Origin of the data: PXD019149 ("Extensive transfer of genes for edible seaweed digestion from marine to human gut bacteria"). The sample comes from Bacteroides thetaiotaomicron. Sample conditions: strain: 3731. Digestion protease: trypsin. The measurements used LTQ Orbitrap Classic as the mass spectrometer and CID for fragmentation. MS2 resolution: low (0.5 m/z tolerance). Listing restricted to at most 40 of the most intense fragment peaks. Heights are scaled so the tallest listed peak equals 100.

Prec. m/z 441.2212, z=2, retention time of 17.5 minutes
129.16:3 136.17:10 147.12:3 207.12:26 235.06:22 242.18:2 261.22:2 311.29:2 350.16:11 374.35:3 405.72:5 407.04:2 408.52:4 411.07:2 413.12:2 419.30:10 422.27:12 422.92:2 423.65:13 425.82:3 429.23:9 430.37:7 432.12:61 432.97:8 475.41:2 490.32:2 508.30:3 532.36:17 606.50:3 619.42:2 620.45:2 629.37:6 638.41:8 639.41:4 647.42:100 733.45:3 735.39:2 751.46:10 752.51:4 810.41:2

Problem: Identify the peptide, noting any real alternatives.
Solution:
1) AYDGTLNK - firm, 99%

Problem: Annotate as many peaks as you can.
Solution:
y1-H2O 129.16
imm(Y) 136.17
y1 147.12
a2 207.12
b2 235.06
y2 261.22
b3 350.16
y3 374.35
y7²⁺ 405.72
precursor-H2O²⁺ 432.12
y4 475.41
b5 508.30
y5 532.36
y6-H2O 629.37
y6 647.42
b7 735.39
y7 810.41